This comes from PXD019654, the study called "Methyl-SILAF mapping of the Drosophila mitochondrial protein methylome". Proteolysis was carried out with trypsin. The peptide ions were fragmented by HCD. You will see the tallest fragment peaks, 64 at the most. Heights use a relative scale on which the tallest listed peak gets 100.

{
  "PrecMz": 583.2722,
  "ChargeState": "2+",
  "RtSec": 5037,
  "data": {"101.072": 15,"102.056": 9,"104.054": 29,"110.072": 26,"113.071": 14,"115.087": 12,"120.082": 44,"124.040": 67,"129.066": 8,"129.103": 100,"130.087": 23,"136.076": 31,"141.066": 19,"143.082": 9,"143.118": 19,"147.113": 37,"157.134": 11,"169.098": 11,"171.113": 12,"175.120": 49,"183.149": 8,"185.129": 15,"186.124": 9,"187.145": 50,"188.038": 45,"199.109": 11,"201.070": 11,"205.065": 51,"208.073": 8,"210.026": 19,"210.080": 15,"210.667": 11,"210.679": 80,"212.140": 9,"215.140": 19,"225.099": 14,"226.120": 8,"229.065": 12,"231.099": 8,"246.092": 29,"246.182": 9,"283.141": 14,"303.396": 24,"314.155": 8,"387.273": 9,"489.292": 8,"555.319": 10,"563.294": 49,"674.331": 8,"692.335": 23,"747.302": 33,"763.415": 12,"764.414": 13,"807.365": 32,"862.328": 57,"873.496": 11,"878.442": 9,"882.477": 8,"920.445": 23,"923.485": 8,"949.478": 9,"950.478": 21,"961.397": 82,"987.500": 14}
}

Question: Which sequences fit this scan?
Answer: MNLDEPSGFR
Est. probability: 0.99
Not ruled out: -

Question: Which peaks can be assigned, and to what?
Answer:
ion	m/z
imm(E)	102.056
imm(M)	104.054
imm(F)	120.082
y1	175.120
b2-NH3	229.065
b2	246.092
y5	563.294
y6-H2O	674.331
y6	692.335
y7	807.365
y8	920.445

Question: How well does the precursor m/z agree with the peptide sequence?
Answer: The mass error is +5.6 ppm, as the calculated m/z is 583.2690.

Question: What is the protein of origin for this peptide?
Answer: Mitochondrial ribosome-associated GTPase 1 (CG17141, Q9VCU5), residues 314 to 323.

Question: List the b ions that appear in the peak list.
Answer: b2.